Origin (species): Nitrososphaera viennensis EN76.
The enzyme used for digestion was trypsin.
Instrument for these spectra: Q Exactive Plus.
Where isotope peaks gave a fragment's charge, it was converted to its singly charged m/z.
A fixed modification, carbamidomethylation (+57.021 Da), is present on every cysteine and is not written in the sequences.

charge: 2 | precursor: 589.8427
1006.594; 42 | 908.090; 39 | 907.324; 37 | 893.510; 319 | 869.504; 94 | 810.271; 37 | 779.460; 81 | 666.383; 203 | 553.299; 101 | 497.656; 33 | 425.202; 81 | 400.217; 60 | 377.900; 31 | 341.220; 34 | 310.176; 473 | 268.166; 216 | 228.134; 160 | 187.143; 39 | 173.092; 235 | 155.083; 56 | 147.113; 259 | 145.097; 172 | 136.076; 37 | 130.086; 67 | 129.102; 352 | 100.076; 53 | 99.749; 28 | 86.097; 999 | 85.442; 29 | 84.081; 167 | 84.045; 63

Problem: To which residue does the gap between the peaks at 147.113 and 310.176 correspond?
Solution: The peaks are 163.063 apart, matching tyrosine (Y) with residue mass 163.063.

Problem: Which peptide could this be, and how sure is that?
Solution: ATINIIKDYK, confident

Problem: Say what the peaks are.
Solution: 84.081 [imm(K-17)]; 86.097 [imm(L/I)]; 129.102 [y1-18]; 130.086 [y1-17]; 136.076 [imm(Y)]; 145.097 [a2]; 147.113 [y1]; 155.083 [b2-18]; 173.092 [b2]; 228.134 [IN internal]; 268.166 [b3-18]; 310.176 [y2]; 341.220 [INI internal]; 400.217 [b4]; 425.202 [y3]; 553.299 [y4]; 666.383 [y5]; 779.460 [y6]; 869.504 [b8]; 893.510 [y7]; 1006.594 [y8]

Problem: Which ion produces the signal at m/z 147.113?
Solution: The ion y1 accounts for m/z 147.113: the last residue (K), charge 1+.

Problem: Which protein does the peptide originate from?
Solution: Aspartate carbamoyltransferase regulatory chain (pyrI, A0A060HMZ9), residues 82 to 91.

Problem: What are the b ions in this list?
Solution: b2, b4 and b8.

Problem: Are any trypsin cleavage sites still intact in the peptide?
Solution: 1; cleavage was missed after K7.